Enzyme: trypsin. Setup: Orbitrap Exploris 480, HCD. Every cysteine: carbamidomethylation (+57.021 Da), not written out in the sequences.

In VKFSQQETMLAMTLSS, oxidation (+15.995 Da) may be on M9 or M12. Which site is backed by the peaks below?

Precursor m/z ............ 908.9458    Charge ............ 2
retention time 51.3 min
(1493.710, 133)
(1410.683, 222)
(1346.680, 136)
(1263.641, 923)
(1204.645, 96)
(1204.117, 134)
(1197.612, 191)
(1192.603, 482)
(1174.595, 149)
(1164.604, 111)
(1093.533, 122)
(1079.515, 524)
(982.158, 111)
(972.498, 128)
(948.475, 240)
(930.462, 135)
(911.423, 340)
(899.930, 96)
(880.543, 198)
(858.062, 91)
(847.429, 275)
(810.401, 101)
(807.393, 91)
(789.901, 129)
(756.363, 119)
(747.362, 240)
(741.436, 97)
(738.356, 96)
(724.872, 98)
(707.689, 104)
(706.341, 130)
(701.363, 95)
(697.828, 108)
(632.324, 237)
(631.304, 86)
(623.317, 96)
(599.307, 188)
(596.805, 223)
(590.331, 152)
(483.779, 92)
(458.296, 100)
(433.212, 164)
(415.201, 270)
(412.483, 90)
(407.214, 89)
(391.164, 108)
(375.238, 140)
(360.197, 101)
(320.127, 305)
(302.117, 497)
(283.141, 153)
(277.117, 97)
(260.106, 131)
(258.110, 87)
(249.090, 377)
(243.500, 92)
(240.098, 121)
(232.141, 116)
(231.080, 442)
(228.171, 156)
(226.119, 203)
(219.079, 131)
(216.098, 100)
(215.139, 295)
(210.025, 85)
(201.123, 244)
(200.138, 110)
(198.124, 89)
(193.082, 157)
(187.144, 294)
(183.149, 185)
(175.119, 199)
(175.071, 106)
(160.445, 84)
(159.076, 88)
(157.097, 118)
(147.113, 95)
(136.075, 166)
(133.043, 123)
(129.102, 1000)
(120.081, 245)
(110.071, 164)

Ion evidence (b9 at 1079.515, b10 at 1192.603 and b11 at 1263.641) fits M12, not M9. The site of modification is M12; the peptide is VKFSQQETMLAM[Oxidation]TLSS.

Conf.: very high
Peak assignments: [(120.081, "F immonium"), (175.071, "y2-18"), (193.082, "y2"), (228.171, "b2"), (302.117, "int. AM[Oxidation]T-18"), (320.127, "int. AM[Oxidation]T"), (375.238, "b3"), (407.214, "y4"), (433.212, "int. LAM[Oxidation]T"), (590.331, "b5"), (596.805, "b10^2"), (623.317, "b11-18^2"), (632.324, "b11^2"), (701.363, "b6-17"), (747.362, "b13-18^2"), (756.363, "b13^2"), (847.429, "b7"), (899.930, "precursor-18^2"), (930.462, "b8-18"), (948.475, "b8"), (1079.515, "b9"), (1164.604, "a10"), (1174.595, "b10-18"), (1192.603, "b10"), (1263.641, "b11"), (1346.680, "b12-64"), (1410.683, "b12"), (1493.710, "b13-18")]